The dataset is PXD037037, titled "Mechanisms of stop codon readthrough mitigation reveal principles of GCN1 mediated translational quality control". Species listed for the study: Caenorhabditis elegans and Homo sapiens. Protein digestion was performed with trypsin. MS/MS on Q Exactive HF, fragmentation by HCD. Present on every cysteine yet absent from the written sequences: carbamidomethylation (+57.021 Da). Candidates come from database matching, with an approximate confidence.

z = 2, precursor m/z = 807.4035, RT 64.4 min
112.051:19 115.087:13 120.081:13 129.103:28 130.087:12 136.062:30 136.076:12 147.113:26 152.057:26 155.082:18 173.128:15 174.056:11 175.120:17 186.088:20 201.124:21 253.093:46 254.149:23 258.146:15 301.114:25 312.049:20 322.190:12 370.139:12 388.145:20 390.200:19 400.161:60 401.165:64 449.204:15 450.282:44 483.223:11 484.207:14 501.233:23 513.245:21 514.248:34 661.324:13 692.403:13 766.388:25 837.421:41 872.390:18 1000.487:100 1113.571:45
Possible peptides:
1. LSDGQIYANSDFRK | 99%
PTMs: none | Precursor mass error: +4.9 ppm | Explained intensity: 47% | Bonds covered: 7 of 13 | Source protein: Gamma-glutamyltranspeptidase 1 (C53D5.5, Q9N5V4) | Location: 620-633 | Protein's organism: Caenorhabditis elegans | Measured neutral mass: 1612.792 Da | Stretches of unproven order: L1-S2, D3-Q5, N9-D11, F12-R13
Ions assigned:
112.051 19 ?
115.087 13 ?
120.081 13 Imm-F
129.103 28 y1-H2O
130.087 12 y1-NH3
136.062 30 ?
136.076 12 Imm-Y
147.113 26 y1
152.057 26 ?
155.082 18 ?
173.128 15 a2
174.056 11 ?
175.120 17 ?
186.088 20 ?
201.124 21 b2
253.093 46 ?
254.149 23 ?
258.146 15 ?
301.114 25 internal DGQ
312.049 20 ?
322.190 12 ?
370.139 12 ?
388.145 20 internal SDGQ
390.200 19 ?
400.161 60 ?
401.165 64 ?
449.204 15 ?
450.282 44 y3
483.223 11 b5-H2O
484.207 14 b5-NH3
501.233 23 b5
513.245 21 ?
514.248 34 ?
661.324 13 ?
692.403 13 ?
766.388 25 y6
837.421 41 y7
872.390 18 ?
1000.487 100 y8
1113.571 45 y9